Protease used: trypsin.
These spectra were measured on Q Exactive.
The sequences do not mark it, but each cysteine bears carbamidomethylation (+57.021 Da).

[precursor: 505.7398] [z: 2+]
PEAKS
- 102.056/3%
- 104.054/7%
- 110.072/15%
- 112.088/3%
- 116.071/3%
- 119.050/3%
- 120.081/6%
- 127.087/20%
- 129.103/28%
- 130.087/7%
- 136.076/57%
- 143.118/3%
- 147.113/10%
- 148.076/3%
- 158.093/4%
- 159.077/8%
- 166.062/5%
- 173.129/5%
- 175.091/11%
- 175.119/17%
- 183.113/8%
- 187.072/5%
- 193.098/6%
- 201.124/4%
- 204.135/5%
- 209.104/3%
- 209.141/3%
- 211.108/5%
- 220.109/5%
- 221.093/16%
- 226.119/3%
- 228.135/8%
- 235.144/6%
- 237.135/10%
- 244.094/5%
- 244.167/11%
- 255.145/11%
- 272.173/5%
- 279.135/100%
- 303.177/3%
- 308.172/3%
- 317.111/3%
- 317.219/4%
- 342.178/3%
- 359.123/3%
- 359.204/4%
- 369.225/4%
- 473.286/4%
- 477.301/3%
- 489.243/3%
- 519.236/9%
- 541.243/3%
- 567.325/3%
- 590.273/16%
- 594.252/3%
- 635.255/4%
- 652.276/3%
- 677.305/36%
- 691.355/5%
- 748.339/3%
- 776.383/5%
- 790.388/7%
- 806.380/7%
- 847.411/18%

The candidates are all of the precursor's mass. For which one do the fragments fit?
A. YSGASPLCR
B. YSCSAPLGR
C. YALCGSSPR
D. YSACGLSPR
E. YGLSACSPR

(E)
Matched ions (b and y): 2 for A, 2 for B, 6 for C, 5 for D and 10 for E.

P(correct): 99%
Ion assignments:
immonium R-NH3 112.088
immonium Y 136.076
y1-NH3 158.093
y1 175.119
a2 193.098
b2 221.093
y2-NH3 255.145
y2 272.173
y3-NH3 342.178
y3 359.204
y4 519.236
y5 590.273
b6 652.276
y6 677.305
y7 790.388
y8 847.411